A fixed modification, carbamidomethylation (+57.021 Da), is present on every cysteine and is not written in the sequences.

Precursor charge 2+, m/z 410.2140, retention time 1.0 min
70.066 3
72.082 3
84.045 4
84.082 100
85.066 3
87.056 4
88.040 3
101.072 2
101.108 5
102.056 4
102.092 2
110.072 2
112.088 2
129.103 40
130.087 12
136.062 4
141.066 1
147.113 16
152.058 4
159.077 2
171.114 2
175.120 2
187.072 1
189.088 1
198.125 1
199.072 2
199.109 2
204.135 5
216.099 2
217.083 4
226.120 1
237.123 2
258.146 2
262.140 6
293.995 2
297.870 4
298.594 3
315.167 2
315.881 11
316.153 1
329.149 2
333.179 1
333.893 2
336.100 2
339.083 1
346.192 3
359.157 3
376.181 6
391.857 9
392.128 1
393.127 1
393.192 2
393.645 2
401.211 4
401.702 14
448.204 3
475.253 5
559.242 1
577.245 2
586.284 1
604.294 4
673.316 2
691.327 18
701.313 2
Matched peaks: {"y(1) +K": 147.113, "y(2) +D": 262.140, "y(3) +N": 376.181, "y(4) +V": 475.253, "y(5) +E": 604.294, "y(6) +S": 691.327, "b(6)": 673.316, "y(1)-H2O": 129.103, "y(1)-NH3": 130.087, "y(3)-NH3": 359.157, "y(5)-H2O": 586.284, "b(2)-H2O": 198.125, "b(2)-NH3": 199.109, "a(1)": 101.108, "p-H2O²⁺": 401.211, "p-NH3²⁺": 401.702, "internal SEV": 316.153, "internal VND": 329.149, "immonium V": 72.082, "immonium E-H2O": 84.045, "immonium K-NH3": 84.082, "immonium N": 87.056, "immonium D": 88.040, "immonium E": 102.056}
Likeliest peptide: KSEVNDK, 99%
PTMs: none
Chemical formula: C33H58N10O14
Theoretical neutral mass: 818.4134 Da
Mass error: +0.1 ppm
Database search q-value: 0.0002
Protein match: Structural maintenance of chromosomes protein 1A (SMC1A, Q14683)
Neutral mass: 818.413 Da

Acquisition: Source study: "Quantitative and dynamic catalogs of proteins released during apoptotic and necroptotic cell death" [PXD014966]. The sample derives from Homo sapiens. Proteins were digested with trypsin. Frag. method: HCD.